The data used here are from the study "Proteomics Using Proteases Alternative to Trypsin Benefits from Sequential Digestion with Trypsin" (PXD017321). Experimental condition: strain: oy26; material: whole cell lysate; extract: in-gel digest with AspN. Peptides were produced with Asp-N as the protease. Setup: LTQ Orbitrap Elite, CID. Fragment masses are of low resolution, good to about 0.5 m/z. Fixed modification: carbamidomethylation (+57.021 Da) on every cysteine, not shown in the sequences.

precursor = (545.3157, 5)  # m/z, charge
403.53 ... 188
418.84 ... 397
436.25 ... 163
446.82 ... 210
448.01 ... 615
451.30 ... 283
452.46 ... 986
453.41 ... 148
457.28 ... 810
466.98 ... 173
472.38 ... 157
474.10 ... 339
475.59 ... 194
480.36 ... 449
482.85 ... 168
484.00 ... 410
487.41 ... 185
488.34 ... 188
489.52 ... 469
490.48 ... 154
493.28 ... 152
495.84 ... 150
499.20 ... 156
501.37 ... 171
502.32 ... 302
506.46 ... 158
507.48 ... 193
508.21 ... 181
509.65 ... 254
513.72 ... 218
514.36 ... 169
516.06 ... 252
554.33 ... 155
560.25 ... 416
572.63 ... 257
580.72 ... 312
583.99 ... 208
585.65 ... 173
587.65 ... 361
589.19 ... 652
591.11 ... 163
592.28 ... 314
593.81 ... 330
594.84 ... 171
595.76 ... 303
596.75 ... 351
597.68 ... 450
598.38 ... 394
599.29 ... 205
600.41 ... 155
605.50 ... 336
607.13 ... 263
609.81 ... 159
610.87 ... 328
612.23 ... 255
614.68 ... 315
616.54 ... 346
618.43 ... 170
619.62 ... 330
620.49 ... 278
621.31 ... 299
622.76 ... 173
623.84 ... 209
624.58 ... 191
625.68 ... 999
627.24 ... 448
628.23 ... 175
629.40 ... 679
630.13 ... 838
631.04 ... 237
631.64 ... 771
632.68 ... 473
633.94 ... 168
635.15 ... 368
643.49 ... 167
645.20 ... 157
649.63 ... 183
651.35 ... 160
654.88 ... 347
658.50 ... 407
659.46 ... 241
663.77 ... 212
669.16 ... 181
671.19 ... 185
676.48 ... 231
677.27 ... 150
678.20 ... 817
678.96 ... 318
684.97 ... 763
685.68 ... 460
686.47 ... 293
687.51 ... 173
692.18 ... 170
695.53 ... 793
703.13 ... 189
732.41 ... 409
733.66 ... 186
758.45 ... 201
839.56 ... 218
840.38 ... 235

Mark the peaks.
{"y5": 502.32, "b5": 514.36, "y12++": 629.40, "b6": 643.49, "y13++": 678.20, "b12++": 684.97, "y7": 732.41, "b15++": 839.56}

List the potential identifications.
DAKKAEKLRQSLPPDLTVTEVGKKA
Confidence: confident, 99%